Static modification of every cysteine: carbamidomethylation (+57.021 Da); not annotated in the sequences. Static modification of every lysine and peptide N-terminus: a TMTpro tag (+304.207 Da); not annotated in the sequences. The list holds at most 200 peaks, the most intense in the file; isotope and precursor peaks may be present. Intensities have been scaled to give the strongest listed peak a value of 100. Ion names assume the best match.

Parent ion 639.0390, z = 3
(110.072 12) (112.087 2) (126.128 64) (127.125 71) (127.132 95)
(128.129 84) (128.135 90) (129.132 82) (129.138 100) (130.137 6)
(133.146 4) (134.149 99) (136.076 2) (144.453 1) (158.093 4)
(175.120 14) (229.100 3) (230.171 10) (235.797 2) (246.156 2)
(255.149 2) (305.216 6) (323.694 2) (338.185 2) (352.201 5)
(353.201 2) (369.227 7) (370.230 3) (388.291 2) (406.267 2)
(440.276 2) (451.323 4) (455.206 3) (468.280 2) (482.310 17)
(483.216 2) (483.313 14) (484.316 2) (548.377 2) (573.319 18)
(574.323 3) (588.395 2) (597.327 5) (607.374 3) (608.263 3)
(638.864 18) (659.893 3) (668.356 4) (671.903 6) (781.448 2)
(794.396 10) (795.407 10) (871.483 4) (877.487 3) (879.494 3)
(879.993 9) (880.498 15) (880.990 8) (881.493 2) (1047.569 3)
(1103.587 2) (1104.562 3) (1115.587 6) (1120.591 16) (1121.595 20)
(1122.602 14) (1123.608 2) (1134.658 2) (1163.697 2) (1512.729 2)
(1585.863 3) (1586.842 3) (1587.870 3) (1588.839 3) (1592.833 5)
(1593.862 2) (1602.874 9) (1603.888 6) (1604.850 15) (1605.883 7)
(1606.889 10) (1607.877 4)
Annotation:
mz,ion
112.087,imm R-NH3
126.128,reporter ion
127.125,reporter ion
127.132,reporter ion
128.129,reporter ion
128.135,reporter ion
129.132,reporter ion
129.138,reporter ion
130.137,reporter ion
133.146,reporter ion
134.149,reporter ion
136.076,imm Y
158.093,y1-NH3+
175.120,y1+
246.156,y2+
305.216,whole tag
440.276,a1+
468.280,b1+
573.319,y5+
574.323,y5+ iso1
597.327,b2+
607.374,b5++
659.893,y9++
668.356,b3+
671.903,b6++
781.448,b4+
1134.658,y7+
Assignment: YEALKEPMVAR, probability 0.99
Molecular formula: C74[13C]14H145N17[15N]4O23S; Calculated monoisotopic mass: 1914.0894 Da; Mass error: +3.0 ppm; Bond coverage: 8 of 10; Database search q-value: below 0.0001; Species: Mus musculus

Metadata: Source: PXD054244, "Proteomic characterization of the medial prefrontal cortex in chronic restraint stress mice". The sample analysed here came from Mus musculus. Sample conditions: material: medial prefrontal cortex. The proteins were cleaved with trypsin. Source instrument: Orbitrap Fusion Lumos.